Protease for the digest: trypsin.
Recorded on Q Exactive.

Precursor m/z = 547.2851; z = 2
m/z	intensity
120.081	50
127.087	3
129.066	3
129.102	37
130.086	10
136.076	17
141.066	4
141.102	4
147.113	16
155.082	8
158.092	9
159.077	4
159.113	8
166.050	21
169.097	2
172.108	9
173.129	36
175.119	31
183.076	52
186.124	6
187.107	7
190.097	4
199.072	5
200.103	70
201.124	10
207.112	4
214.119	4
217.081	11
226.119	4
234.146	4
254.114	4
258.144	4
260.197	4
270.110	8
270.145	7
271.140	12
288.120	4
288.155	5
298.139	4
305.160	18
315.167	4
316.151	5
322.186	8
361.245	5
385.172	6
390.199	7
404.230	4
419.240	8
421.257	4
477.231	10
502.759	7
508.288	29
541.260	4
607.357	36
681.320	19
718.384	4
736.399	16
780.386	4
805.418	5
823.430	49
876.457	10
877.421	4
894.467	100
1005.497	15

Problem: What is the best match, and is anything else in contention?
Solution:
1. AQASEVSVFR, probability 99%

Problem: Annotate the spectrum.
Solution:
120.081	immonium F
141.066	internal-AS-H2O
158.092	y1-NH3
159.077	internal-AS
159.113	internal-VS-CO
169.097	internal-VS-H2O
172.108	a2
175.119	y1
183.076	b2-NH3
187.107	internal-VS
199.072	internal-SE-H2O
200.103	b2
217.081	internal-SE
254.114	b3-NH3
270.110	internal-ASE-H2O
271.140	b3
288.120	internal-ASE
298.139	internal-SEV-H2O
305.160	y2-NH3
316.151	internal-SEV
322.186	y2
404.230	y3-NH3
421.257	y3
502.759	y9-H2O++
508.288	y4
607.357	y5
718.384	y6-H2O
736.399	y6
805.418	y7-H2O
823.430	y7
876.457	y8-H2O
894.467	y8
1005.497	y9-NH3

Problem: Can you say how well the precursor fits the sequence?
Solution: That is an error of -0.7 ppm, since the calculated m/z is 547.2855.

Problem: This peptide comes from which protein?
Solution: FecR protein domain-containing protein (TDE_1985, Q73L80), residues 388 to 397.

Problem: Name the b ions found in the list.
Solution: b2 and b3.

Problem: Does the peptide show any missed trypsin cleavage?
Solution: No site was missed.